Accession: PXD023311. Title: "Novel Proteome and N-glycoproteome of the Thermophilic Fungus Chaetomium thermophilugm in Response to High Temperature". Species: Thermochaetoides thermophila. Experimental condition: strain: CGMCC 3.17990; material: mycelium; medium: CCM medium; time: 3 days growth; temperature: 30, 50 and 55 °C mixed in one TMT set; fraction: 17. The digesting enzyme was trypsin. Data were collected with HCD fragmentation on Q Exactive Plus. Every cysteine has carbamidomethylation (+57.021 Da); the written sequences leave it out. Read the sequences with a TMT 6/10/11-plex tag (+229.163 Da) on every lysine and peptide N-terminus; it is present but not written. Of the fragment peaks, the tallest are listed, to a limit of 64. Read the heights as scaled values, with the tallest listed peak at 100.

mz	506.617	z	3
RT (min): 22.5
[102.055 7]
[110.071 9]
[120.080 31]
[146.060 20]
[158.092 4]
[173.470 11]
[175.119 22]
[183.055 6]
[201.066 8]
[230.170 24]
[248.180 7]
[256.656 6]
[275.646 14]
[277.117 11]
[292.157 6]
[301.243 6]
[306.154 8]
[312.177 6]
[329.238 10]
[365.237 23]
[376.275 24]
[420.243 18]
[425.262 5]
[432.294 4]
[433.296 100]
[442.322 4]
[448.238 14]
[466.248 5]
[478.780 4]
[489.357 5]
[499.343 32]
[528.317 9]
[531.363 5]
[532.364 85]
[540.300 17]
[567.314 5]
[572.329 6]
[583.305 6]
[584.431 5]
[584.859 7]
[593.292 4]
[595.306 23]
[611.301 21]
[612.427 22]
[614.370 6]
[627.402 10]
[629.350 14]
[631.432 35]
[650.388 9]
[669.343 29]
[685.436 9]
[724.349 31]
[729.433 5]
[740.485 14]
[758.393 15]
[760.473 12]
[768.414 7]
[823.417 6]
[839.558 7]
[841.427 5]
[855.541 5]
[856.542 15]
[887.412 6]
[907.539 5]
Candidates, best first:
  W(+31.99)YFEVVGK: 0.90
Calculated mass: 1516.8332 Da | Explained intensity: 43% | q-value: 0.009 | Observed mass: 1516.829 Da
Ion assignments:
102.055  imm E
120.080  imm F
230.170  cleaved tag
376.275  y1
420.243  a1
433.296  y2
448.238  b1
532.364  y3
583.305  a2
593.292  b2-H2O
611.301  b2
631.432  y4
760.473  y5
887.412  b4
907.539  y6